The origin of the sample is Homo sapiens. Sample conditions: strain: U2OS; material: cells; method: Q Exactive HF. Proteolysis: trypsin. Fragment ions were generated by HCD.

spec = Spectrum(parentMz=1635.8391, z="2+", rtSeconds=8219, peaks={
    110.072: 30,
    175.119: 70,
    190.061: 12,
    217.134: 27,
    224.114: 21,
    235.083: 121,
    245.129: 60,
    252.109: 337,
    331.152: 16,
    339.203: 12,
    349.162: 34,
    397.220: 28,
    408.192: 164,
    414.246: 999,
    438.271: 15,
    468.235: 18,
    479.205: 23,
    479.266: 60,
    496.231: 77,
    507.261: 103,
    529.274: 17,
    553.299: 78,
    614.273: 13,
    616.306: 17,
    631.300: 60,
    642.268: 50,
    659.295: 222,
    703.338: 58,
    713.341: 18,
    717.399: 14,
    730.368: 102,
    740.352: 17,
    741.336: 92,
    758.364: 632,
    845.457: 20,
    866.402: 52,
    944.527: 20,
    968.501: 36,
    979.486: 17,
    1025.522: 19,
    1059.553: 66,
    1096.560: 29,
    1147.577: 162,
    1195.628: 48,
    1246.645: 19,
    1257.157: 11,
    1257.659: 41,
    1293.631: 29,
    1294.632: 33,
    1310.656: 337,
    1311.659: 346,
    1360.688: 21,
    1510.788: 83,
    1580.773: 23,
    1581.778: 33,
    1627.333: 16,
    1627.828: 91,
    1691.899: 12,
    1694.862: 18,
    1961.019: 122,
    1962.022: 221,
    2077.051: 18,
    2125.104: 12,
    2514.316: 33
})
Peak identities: y1 +R at 175.119; y4 +PAA at 414.246; y5 +D at 529.274; y6 +S at 616.306; y7 +S at 703.338; y8 +Y at 866.402; y9 +L at 979.486; y11 +PA at 1147.577; y12 +V at 1246.645; y13 +N at 1360.688; y15 +GY at 1580.773; y19 at 1961.019; y25^2 at 1257.157; b2 +NH at 252.109; b3 +P at 349.162; b4 +F at 496.231; b5 +Y at 659.295; b6 +V at 758.364; b8 +PL at 968.501; b9 +G at 1025.522; b10 +A at 1096.560; b11 +V at 1195.628; b12 +D at 1310.656; y4-NH3 at 397.220; b2-NH3 at 235.083; b3-H2O at 331.152; b4-NH3 at 479.205; b5-NH3 at 642.268; b6-H2O at 740.352; b6-NH3 at 741.336; b12-NH3 at 1293.631; a2 at 224.114; a4 at 468.235; a5 at 631.300; a6 at 730.368; p-NH3^2 at 1627.333; int(PF-CO) at 217.134; int(PF) at 245.129; int(PLGA) at 339.203; int(PFY) at 408.192; int(PLGAV) at 438.271; int(PFYV) at 507.261; int(PLGAVD) at 553.299; int(PFYVPL) at 717.399; imm H at 110.072; b12-NH3 M+1 at 1294.632; b12 M+1 at 1311.659; y15 M+1 at 1581.778; y19 M+1 at 1962.022
Best candidate: NHPFYVPLGAVDPGLLGYNVPALYSSDPAAR
Chance of being right: 0.99
Calculated monoisotopic mass: 3269.6509 Da
Intensity explained: 91%
Taxon: Homo sapiens
Measured neutral mass: 3269.664 Da
Order not fixed by the main ion series: N1-H2, P7-L8, P13-L16, G17-Y18, P21-A22, P28-A30